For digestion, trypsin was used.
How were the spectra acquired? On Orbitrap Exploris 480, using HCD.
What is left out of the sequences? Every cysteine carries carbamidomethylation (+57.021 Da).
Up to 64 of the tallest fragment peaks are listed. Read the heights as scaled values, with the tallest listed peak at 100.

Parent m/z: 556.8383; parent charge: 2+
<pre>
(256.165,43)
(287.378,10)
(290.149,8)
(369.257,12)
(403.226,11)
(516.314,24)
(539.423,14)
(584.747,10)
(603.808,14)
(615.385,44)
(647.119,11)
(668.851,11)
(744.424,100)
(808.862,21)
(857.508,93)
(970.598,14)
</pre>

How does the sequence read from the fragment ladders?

The precursor at m/z 556.8383 with charge 2+ has a neutral mass of 1111.662 Da.

In the y series, reading runs from the C-terminus and begins at water plus a proton (19.018):
y2 290.149: +271.131 = a gap that may be D + R (this step gives no order)
y3 403.226: +113.077 = L/I
y4 516.314: +113.088 = L/I
y5 615.385: +99.071 = V
y6 744.424: +129.039 = E
y7 857.508: +113.084 = L/I
y8 970.598: +113.090 = L/I
From the last y ion up to MH+: 142.07 = maybe A + A

From the N-terminus, the b series, with one proton (1.007) as its origin:
b? 256.165: +255.158 = a gap that may be R + V (this step gives no order)
b? 369.257: +113.092 = L/I

So far the sequence reads [142.07 Da]LLEVLL[271.131 Da], with masses in place of the unread parts. Each L may be isoleucine.

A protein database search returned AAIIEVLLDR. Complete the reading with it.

142.07: AA, 142.074 by calculation
271.131: DR, 271.128 by calculation
Total: 1111.660 Da calculated, 1111.662 Da from the precursor.

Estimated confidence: 99%
Marked peaks: 256.165: b3 | 290.149: y2 | 369.257: b4 | 403.226: y3 | 516.314: y4 | 615.385: y5 | 744.424: y6 | 857.508: y7 | 970.598: y8